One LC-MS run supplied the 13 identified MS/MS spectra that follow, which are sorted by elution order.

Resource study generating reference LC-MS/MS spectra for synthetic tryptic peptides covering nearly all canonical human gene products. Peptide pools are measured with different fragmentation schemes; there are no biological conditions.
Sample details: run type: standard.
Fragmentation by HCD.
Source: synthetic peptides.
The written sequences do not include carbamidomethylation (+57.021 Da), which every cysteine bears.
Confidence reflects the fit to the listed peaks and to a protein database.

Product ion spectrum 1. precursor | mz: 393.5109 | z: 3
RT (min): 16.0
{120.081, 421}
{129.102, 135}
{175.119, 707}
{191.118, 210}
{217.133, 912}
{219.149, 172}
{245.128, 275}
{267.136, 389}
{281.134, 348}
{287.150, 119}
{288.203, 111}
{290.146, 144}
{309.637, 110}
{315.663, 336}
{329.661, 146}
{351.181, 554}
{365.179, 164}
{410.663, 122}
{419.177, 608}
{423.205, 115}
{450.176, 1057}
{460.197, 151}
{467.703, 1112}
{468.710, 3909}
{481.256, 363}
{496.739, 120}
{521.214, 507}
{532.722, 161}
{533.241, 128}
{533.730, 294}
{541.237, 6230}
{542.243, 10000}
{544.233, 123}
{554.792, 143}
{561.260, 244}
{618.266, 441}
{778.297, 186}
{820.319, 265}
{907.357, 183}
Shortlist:
  PFRCPACDR [0.99]
Marked peaks: imm. F (120.081); y1 (175.119); a2 (217.133); b2 (245.128); b4^2 (281.134); y2 (290.146); y5^2 (309.637); b5^2 (329.661); b6^2 (365.179); y3 (450.176); y7^2 (467.703); y4 (521.214); y8-NH3^2 (532.722); y8^2 (541.237); b4-NH3 (544.233); b4 (561.260); y5 (618.266); y6 (778.297)

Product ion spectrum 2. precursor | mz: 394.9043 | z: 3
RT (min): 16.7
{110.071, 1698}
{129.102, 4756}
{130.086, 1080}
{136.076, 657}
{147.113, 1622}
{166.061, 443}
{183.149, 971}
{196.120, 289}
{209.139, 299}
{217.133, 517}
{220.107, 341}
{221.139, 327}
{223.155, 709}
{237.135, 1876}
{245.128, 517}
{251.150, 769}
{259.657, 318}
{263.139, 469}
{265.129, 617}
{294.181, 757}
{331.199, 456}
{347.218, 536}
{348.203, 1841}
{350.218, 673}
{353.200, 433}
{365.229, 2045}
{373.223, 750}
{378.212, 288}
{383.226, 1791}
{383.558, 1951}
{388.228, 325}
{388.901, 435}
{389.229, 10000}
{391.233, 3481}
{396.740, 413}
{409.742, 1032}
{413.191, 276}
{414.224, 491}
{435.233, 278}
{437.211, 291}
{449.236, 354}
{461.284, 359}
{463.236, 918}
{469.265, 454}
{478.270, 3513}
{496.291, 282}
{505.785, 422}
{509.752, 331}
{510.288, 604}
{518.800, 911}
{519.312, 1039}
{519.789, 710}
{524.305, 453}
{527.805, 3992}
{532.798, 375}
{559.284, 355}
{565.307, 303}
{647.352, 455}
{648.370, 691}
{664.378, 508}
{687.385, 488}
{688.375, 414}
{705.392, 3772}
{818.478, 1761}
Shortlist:
  KVHIGEKPFK [0.99]
Marked peaks: imm. H (110.071); y1-H2O (129.102); y1-NH3 (130.086); y1 (147.113); y3^2 (196.120); internal VH-CO (209.139); internal PF-CO (217.133); internal HI-CO (223.155); internal VH (237.135); internal PF (245.128); internal HI (251.150); b5-NH3^2 (259.657); y2 (294.181); b3-H2O (347.218); b3-NH3 (348.203); internal VHI (350.218); y6^2 (353.200); b3 (365.229); y3-H2O (373.223); b7-NH3^2 (388.228); parent-H2O^3 (388.901); parent-NH3^3 (389.229); y3 (391.233); b7^2 (396.740); y7^2 (409.742); internal HIGE (437.211); b4-NH3 (461.284); y8-H2O^2 (469.265); y8^2 (478.270); b9-NH3^2 (510.288); b9^2 (518.800); y9^2 (527.805); b6-NH3 (647.352); y5 (648.370); b6 (664.378); y6-H2O (687.385); y6 (705.392); y7 (818.478)

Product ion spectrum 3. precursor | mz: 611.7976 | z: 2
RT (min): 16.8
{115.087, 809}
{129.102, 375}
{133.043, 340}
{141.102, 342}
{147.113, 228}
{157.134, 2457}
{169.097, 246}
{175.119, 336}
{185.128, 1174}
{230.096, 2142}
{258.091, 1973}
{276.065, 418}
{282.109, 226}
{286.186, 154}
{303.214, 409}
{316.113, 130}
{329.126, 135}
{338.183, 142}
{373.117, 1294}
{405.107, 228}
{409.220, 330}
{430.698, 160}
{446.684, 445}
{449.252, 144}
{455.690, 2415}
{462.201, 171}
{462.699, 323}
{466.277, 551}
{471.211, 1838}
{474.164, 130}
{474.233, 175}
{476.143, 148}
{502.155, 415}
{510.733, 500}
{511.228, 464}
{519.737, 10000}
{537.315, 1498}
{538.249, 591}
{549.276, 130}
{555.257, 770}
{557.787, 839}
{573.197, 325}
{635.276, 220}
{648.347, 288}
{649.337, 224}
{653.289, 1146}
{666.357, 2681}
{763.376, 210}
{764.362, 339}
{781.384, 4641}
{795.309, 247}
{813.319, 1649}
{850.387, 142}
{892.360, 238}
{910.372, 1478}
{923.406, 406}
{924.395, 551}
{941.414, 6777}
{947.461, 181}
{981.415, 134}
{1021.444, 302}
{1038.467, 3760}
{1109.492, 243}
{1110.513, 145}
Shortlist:
  IAPCDEAYRK [0.99]
Marked peaks: y1-H2O (129.102); imm. C(cam) (133.043); internal AP-CO (141.102); y1 (147.113); a2 (157.134); internal AP (169.097); b2 (185.128); internal PC-CO (230.096); internal PC (258.091); internal CD (276.065); y2-NH3 (286.186); y2 (303.214); internal DEA (316.113); internal APC (329.126); internal PCD (373.117); internal CDE (405.107); y3-NH3 (449.252); y7-H2O^2 (462.201); y7-NH3^2 (462.699); y3 (466.277); y7^2 (471.211); internal CDEA (476.143); y8-H2O^2 (510.733); y8-NH3^2 (511.228); y8^2 (519.737); y4 (537.315); y9^2 (555.257); internal PCDEA (573.197); y5-H2O (648.347); y5 (666.357); y6-H2O (763.376); y6-NH3 (764.362); y6 (781.384); y7-H2O (923.406); y7-NH3 (924.395); y7 (941.414); y8-NH3 (1021.444); y8 (1038.467)

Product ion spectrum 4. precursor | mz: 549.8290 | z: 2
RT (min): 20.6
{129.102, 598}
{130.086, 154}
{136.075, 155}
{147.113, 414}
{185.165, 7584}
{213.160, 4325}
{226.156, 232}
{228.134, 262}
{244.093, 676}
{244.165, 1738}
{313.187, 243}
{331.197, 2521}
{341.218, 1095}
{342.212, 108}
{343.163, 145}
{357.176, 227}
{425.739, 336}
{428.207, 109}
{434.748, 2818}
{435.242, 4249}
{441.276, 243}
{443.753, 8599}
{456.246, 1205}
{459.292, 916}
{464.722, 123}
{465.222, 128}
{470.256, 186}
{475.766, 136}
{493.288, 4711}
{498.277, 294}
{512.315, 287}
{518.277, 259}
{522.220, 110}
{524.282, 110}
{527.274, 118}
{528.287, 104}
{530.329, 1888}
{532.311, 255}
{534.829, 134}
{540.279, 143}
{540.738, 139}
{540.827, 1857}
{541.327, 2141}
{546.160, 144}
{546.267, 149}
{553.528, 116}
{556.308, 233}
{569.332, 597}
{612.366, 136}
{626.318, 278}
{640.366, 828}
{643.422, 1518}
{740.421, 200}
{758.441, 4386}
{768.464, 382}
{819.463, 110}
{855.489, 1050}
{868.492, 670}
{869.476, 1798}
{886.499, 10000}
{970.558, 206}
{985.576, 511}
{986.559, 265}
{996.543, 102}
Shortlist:
  LVQDLAKSPK [0.99]
Marked peaks: y1-H2O (129.102); y1-NH3 (130.086); y1 (147.113); a2 (185.165); b2 (213.160); y2-H2O (226.156); internal VQ (228.134); internal QD (244.093); y2 (244.165); y3-H2O (313.187); y3 (331.197); b3 (341.218); internal VQD (343.163); internal QDL (357.176); y8-H2O^2 (434.748); y8-NH3^2 (435.242); y8^2 (443.753); b4 (456.246); y4 (459.292); y9^2 (493.288); y5-H2O (512.315); y5 (530.329); parent-H2O^2 (540.827); parent-H2O^2+i (541.327); b5 (569.332); b6 (640.366); y7 (758.441); b7 (768.464); b8 (855.489); y8-H2O (868.492); y8-NH3 (869.476); y8 (886.499); y9 (985.576)

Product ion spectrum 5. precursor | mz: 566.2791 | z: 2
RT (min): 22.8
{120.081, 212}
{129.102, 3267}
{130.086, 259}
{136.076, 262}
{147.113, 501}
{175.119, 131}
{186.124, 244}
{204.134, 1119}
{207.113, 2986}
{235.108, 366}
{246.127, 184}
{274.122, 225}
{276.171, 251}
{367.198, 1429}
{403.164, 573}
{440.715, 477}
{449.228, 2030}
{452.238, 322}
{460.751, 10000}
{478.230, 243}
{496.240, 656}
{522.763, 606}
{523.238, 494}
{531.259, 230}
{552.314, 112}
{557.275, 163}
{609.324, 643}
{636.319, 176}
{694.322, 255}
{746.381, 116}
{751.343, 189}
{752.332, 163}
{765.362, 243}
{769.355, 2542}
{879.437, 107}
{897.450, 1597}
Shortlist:
  SFKCIEYGK [0.99]
Marked peaks: imm. F (120.081); y1-H2O (129.102); y1-NH3 (130.086); imm. Y (136.076); y1 (147.113); y2-H2O (186.124); y2 (204.134); a2 (207.113); b2 (235.108); internal CI-CO (246.127); internal CI (274.122); internal FK (276.171); y3 (367.198); internal CIE (403.164); y7-NH3^2 (440.715); y7^2 (449.228); y4-H2O (478.230); y4 (496.240); y8^2 (522.763); b4 (523.238); internal KCIE (531.259); parent-H2O^2 (557.275); y5 (609.324); b5 (636.319); y6-H2O (751.343); y6-NH3 (752.332); b6 (765.362); y6 (769.355); y7-H2O (879.437); y7 (897.450)

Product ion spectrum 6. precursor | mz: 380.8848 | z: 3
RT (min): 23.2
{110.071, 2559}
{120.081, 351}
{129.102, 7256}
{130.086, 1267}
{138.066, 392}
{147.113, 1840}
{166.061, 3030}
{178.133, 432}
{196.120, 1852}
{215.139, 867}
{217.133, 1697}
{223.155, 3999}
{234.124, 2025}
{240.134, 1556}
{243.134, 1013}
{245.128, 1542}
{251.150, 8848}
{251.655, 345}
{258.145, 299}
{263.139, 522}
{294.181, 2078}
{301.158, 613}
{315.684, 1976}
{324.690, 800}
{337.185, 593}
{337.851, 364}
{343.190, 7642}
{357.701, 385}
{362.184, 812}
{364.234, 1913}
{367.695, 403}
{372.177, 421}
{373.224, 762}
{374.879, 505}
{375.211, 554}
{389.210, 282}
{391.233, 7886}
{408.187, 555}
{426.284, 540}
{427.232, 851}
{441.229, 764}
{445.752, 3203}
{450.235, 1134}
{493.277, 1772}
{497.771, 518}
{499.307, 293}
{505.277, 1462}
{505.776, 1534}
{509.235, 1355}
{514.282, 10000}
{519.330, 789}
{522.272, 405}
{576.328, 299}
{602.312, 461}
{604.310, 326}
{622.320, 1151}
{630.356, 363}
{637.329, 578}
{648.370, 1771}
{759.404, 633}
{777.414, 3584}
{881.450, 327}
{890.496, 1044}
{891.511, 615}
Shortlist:
  IHIEEKPFK [0.99]
Marked peaks: imm. H (110.071); imm. F (120.081); y1-H2O (129.102); y1-NH3 (130.086); y1 (147.113); y3^2 (196.120); internal IE-CO (215.139); internal PF-CO (217.133); a2 (223.155); internal EK-H2O (240.134); internal IE (243.134); internal PF (245.128); b2 (251.150); y4-NH3^2 (251.655); internal EK (258.145); y2 (294.181); y5-H2O^2 (315.684); y5^2 (324.690); y8^3 (343.190); b3 (364.234); internal IEE (372.177); y3-H2O (373.224); parent-H2O^3 (374.879); parent-NH3^3 (375.211); y6^2 (389.210); y3 (391.233); y7^2 (445.752); b4 (493.277); b8^2 (497.771); y8-H2O^2 (505.277); y8-H2O^2+i (505.776); internal HIEE (509.235); y8^2 (514.282); y4 (519.330); b5-H2O (604.310); b5 (622.320); y5-H2O (630.356); y5 (648.370); y6-H2O (759.404); y6 (777.414); y7 (890.496)

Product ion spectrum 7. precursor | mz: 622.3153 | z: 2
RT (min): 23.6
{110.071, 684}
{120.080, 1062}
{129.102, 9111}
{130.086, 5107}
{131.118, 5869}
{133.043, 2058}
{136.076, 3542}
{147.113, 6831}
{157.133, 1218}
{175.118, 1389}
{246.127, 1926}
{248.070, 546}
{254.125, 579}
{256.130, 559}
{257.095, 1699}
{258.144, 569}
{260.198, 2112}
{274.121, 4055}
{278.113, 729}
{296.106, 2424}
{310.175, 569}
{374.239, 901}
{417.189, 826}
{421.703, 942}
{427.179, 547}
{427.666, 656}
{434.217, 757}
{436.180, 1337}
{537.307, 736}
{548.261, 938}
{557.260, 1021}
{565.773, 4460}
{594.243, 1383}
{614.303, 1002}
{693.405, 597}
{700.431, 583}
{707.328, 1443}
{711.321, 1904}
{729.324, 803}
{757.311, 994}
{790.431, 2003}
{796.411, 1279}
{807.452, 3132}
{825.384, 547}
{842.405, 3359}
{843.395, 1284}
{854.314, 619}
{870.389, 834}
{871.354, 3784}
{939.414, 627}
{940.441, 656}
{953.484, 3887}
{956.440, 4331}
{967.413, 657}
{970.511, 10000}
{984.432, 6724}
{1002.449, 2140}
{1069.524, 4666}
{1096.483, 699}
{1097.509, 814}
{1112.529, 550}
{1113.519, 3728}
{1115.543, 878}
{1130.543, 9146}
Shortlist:
  ICYNRYNLK [0.99]
Marked peaks: y1-H2O (129.102); y1-NH3 (130.086); imm. C(cam) (133.043); imm. Y (136.076); y1 (147.113); a2 (246.127); y2 (260.198); b2 (274.121); internal YN (278.113); y3 (374.239); internal YNR (434.217); y4 (537.307); internal NRYN (548.261); y8-NH3^2 (557.260); y8^2 (565.773); internal CYNR (594.243); y5 (693.405); b5 (707.328); y6-NH3 (790.431); y6 (807.452); b6 (870.389); y7-NH3 (953.484); a7 (956.440); b7-NH3 (967.413); y7 (970.511); b7 (984.432); a8 (1069.524); b8 (1097.509); y8-NH3 (1113.519); y8 (1130.543)

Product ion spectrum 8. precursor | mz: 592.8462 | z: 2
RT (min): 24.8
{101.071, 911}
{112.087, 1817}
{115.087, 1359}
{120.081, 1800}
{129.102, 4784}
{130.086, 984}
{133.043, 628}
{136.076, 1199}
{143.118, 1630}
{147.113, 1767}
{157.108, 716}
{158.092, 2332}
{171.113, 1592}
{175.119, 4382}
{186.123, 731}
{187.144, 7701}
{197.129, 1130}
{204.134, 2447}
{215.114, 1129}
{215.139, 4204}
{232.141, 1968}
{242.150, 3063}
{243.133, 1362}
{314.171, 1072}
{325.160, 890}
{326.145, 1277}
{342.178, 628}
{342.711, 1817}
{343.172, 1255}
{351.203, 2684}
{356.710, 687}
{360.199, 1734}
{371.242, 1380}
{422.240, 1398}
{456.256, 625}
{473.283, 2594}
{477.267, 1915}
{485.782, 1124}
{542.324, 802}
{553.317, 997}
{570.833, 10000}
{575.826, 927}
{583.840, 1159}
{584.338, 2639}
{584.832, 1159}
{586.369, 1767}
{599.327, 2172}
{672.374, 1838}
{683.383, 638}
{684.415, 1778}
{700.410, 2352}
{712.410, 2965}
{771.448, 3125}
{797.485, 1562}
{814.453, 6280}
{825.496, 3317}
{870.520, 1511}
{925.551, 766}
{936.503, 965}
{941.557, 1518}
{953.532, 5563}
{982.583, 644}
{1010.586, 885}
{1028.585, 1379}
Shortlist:
  TLRNNLLQGR [0.99]
Marked peaks: imm. Q (101.071); imm. R-NH3 (112.087); y1-H2O (157.108); y1-NH3 (158.092); y1 (175.119); a2 (187.144); b2-H2O (197.129); y2-NH3 (215.114); b2 (215.139); y2 (232.141); internal LQ (242.150); internal NNL (342.178); y3-NH3 (343.172); b6^2 (356.710); y3 (360.199); b3 (371.242); y4-NH3 (456.256); y4 (473.283); y8-NH3^2 (477.267); y8^2 (485.782); y9^2 (542.324); parent-H2O^2 (583.840); parent-NH3^2 (584.338); y5 (586.369); b5 (599.327); y6-NH3 (683.383); a6 (684.415); y6 (700.410); b6 (712.410); y7 (814.453); b7 (825.496); y8-NH3 (953.532)

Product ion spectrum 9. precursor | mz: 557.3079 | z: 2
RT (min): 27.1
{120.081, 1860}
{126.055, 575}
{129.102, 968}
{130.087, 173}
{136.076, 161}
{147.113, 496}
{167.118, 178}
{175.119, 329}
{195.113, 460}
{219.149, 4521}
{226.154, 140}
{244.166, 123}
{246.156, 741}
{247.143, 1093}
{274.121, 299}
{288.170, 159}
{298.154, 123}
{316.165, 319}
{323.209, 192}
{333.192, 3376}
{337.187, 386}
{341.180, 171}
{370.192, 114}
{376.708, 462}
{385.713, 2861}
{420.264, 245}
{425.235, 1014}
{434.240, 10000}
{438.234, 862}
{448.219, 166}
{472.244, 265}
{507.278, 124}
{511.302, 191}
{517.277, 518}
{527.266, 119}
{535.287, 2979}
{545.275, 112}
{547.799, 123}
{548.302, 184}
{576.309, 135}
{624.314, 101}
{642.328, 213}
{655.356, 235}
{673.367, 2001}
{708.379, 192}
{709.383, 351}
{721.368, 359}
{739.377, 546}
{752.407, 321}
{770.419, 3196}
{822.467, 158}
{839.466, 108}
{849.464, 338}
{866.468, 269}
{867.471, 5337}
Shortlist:
  FVPPPKDWK [0.99]
Marked peaks: imm. F (120.081); y1-H2O (129.102); y1-NH3 (130.087); y1 (147.113); internal PP-CO (167.118); internal PP (195.113); a2 (219.149); internal PK (226.154); b2 (247.143); y2-NH3 (316.165); internal PPK (323.209); y2 (333.192); y5^2 (337.187); internal PKD (341.180); y6-H2O^2 (376.708); y6^2 (385.713); internal PPPK (420.264); y7-H2O^2 (425.235); y7^2 (434.240); internal PPKD (438.234); y3 (448.219); internal PPPKD (535.287); parent-H2O^2 (548.302); y4 (576.309); internal PPKDW (624.314); y5-H2O (655.356); y5 (673.367); internal PPPKDW (721.368); y6-H2O (752.407); y6 (770.419); y7-H2O (849.464); y7 (867.471)

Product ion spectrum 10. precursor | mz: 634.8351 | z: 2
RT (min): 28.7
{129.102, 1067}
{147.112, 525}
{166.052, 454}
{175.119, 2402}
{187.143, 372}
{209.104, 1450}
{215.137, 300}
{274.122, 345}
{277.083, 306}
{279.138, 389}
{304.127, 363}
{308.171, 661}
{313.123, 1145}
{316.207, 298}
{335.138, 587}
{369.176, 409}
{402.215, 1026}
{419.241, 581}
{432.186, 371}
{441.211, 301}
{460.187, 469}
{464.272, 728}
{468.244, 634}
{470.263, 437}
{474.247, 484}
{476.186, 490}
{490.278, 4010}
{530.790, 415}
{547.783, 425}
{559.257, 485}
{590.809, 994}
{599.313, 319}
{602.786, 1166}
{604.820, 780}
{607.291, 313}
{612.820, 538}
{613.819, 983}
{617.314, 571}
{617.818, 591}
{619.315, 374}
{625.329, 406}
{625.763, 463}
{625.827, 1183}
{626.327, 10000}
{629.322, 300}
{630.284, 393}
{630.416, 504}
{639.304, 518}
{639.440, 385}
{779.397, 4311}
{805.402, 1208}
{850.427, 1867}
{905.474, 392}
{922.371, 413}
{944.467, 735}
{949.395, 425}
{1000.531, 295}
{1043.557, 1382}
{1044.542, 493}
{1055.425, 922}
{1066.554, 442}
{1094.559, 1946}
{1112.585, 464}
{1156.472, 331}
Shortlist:
  AHVRWEAPFR [0.99]
Marked peaks: y1 (175.119); b2 (209.104); b3 (308.171); y3-NH3 (402.215); y3 (419.241); b4 (464.272); b8^2 (474.247); y4 (490.278); y8^2 (530.790); b9^2 (547.783); y9-NH3^2 (590.809); y9^2 (599.313); y5 (619.315); parent-H2O^2 (625.827); parent-NH3^2 (626.327); b6 (779.397); y6 (805.402); b7 (850.427); y7-NH3 (944.467); y8-NH3 (1043.557); a9 (1066.554); b9 (1094.559)

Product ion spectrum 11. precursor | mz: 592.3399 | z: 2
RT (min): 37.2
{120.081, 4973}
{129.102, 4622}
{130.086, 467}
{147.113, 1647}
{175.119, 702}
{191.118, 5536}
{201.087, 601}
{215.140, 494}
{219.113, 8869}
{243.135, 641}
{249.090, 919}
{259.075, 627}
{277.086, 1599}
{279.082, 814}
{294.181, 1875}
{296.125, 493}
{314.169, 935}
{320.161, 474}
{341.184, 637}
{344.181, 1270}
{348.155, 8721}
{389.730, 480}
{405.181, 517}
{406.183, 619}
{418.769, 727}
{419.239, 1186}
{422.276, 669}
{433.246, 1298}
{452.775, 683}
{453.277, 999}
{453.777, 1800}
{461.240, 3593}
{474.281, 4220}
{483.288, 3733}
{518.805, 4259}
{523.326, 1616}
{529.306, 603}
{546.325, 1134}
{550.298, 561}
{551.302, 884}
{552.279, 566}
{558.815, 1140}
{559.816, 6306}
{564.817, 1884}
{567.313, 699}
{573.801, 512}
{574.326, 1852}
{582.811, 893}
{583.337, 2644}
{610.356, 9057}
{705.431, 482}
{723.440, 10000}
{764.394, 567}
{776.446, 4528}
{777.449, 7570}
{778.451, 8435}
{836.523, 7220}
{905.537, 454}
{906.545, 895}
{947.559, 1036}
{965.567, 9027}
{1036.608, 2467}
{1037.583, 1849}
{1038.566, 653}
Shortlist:
  FAELLSTKFK [0.99]
Marked peaks: imm. F (120.081); y1-H2O (129.102); y1-NH3 (130.086); y1 (147.113); a2 (191.118); internal AE (201.087); internal EL-CO (215.140); b2 (219.113); internal EL (243.135); y2 (294.181); internal AEL (314.169); a3 (320.161); b3 (348.155); y7^2 (418.769); y3 (422.276); a4 (433.246); b4 (461.240); y8-H2O^2 (474.281); y8^2 (483.288); y9^2 (518.805); y4 (523.326); a5 (546.325); b5 (574.326); parent-H2O^2 (583.337); y5 (610.356); y6-H2O (705.431); y6 (723.440); y7 (836.523); y8-H2O (947.559); y8 (965.567); y9 (1036.608)

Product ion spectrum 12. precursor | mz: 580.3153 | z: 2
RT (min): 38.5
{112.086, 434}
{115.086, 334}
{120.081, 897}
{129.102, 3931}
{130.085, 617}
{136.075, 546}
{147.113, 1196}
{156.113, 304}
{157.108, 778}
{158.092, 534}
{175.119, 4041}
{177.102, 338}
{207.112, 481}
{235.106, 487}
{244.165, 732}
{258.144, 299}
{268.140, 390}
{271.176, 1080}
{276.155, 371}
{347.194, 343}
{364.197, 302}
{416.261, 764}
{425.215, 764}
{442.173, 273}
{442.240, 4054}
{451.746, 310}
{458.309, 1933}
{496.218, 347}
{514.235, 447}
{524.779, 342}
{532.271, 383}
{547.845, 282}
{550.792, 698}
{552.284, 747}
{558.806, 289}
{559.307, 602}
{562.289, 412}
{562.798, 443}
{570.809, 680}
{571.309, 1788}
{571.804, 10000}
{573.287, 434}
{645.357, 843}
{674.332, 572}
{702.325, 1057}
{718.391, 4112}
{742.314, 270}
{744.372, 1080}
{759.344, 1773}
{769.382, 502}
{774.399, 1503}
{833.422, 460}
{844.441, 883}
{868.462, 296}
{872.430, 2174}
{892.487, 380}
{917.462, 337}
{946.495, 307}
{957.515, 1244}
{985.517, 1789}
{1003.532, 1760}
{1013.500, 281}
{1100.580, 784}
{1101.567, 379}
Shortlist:
  RGLDMEGILR [0.99]
Marked peaks: imm. R-NH3 (112.086); y1-H2O (157.108); y1-NH3 (158.092); y1 (175.119); y2-NH3 (271.176); b4-NH3 (425.215); b4 (442.240); y4 (458.309); parent-H2O^2 (571.309); parent-NH3^2 (571.804); b5 (573.287); a6 (674.332); b6 (702.325); y6 (718.391); b7-NH3 (742.314); b7 (759.344); y7 (833.422); b8 (872.430); y8 (946.495); a9 (957.515); b9 (985.517); y9 (1003.532)

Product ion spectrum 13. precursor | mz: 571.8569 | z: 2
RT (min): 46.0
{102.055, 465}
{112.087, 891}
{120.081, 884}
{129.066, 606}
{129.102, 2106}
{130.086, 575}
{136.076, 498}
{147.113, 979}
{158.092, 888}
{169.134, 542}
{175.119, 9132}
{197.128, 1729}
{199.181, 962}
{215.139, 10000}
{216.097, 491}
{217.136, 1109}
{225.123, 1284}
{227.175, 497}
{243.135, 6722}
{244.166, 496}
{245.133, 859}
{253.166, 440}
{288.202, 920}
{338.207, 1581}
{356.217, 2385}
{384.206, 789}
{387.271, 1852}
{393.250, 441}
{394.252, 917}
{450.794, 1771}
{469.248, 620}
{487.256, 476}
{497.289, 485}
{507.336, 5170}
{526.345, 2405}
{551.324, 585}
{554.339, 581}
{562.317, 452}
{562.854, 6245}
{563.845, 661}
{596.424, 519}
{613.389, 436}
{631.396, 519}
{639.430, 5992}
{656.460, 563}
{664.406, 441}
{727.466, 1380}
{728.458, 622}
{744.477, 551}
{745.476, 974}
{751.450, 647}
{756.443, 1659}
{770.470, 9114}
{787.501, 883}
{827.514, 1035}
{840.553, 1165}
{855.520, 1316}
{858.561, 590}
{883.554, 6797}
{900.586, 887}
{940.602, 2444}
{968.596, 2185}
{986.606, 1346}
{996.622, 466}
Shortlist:
  ELLMLRVLR [0.99]
Marked peaks: a1 (102.055); imm. R-NH3 (112.087); y1-NH3 (158.092); y1 (175.119); internal LL-CO (199.181); a2 (215.139); internal LM-CO (217.136); b2-H2O (225.123); internal LL (227.175); b2 (243.135); internal LM (245.133); y2 (288.202); b3-H2O (338.207); b3 (356.217); y3 (387.271); y6^2 (394.252); y7^2 (450.794); b4-H2O (469.248); b4 (487.256); y8^2 (507.336); y4-NH3 (526.345); parent-H2O^2 (562.854); y5-NH3 (639.430); y5 (656.460); b6 (756.443); y6-NH3 (770.470); y6 (787.501); a7 (827.514); b7 (855.520); y7-NH3 (883.554); y7 (900.586); a8 (940.602); b8 (968.596)